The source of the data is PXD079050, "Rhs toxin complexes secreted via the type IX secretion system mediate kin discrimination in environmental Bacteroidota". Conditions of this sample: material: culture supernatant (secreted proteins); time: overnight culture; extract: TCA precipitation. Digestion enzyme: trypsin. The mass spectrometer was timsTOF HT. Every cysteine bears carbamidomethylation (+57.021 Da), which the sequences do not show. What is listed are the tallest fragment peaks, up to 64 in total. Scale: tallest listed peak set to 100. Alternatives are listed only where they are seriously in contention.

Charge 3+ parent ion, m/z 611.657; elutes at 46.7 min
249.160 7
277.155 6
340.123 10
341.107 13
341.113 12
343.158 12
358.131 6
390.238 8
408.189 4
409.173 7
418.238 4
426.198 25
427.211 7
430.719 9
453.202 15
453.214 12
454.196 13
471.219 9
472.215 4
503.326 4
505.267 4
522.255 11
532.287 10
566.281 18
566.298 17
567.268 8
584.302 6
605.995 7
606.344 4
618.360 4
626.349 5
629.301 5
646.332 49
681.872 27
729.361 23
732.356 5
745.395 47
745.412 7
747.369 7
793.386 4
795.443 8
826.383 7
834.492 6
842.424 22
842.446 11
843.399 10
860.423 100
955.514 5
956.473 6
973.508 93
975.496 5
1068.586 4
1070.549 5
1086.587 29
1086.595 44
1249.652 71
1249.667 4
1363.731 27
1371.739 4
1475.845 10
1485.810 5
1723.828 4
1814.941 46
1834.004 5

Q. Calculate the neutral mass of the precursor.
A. The value is 1831.949 Da, the product of (m/z − 1.00728) and 3.

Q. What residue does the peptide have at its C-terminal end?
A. It is arginine (R).

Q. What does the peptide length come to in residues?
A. Its length is 15 residues.

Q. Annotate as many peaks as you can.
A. 249.16 (int LY-CO), 277.16 (int LY), 340.12 (b3-H2O), 341.11 (b3-NH3), 358.13 (b3), 390.24 (int ILY), 418.24 (y3), 430.72 (y7(2+)), 453.21 (b4-H2O), 454.20 (b4-NH3), 471.22 (b4), 472.22 (int NNKD), 503.33 (int ILYL), 505.27 (int YLID), 532.29 (y4), 566.30 (b5-H2O), 567.27 (b5-NH3), 584.30 (b5), 629.30 (y5-NH3), 646.33 (y5), 681.87 (y11(2+)), 729.36 (b6-H2O), 745.40 (y6), 747.37 (b6), 795.44 (y13(2+)), 842.42 (y7-H2O), 842.45 (b7-H2O), 843.40 (y7-NH3), 860.42 (y7), 955.51 (b8-H2O), 956.47 (y8-NH3), 973.51 (y8), 1068.59 (y9-H2O), 1070.55 (b9-H2O), 1086.59 (y9), 1249.65 (y10), 1475.85 (y12)

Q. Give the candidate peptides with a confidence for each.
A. QDNILYLIDVNNKDR [99%]

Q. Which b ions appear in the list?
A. b3, b4, b5 and b6.

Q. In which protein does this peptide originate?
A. Uncharacterized protein (D1632_15090, A0A3M7L818), residues 128 to 142.